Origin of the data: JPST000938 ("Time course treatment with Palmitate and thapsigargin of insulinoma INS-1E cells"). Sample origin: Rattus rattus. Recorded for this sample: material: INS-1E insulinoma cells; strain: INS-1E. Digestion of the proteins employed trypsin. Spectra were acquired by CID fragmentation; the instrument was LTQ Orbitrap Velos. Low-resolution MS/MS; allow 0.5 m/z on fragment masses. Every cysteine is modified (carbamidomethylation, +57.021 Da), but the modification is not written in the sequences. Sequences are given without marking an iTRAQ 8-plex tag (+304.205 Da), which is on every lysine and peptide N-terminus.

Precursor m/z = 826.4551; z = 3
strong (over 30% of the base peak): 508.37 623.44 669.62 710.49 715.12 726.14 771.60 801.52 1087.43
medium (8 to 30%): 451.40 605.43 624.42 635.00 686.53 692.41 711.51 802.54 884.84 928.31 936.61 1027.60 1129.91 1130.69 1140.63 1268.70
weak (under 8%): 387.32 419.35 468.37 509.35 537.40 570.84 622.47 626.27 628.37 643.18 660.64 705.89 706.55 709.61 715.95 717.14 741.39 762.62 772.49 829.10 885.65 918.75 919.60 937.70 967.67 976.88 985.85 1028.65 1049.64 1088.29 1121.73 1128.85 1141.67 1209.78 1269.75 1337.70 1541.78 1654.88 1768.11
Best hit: NGPLDPELQCLLLSDGK
Match confidence: 99%
Lower-ranked matches: n/a
Modifications: only the fixed ones | Molecular formula: C94[13C]14H181N27[15N]2O34S | Precursor error: -0.9 ppm | Share of listed intensity explained: 80% | Cleavages seen: 13 of 16 | Residues whose order the peaks leave open: G2-L4, P6-E7
Peak identities:
- b1, 419.35
- y1, 451.40
- y2, 508.37
- y2 M+1, 509.35
- b8++, 570.84
- y8++ or y3-H2O, 605.43
- y3, 623.44
- y3 M+1, 624.42
- b9++, 635.00
- y9++, 669.62
- b4, 686.53
- y4-H2O, 692.41
- b10-H2O++, 705.89
- y4, 710.49
- y4 M+1, 711.51
- b10++, 715.12
- y10++, 726.14
- b11-H2O++, 762.62
- b11++, 771.60
- b5, 801.52
- b5 M+1, 802.54
- b13++, 884.84
- b14++, 928.31
- y6, 936.61
- y6 M+1, 937.70
- b7, 1027.60
- b7 M+1, 1028.65
- y7, 1049.64
- b8, 1140.63
- b8 M+1, 1141.67
- y8, 1209.78
- b9, 1268.70
- b9 M+1, 1269.75
- y9, 1337.70
- b11, 1541.78
- b12, 1654.88
- b13, 1768.11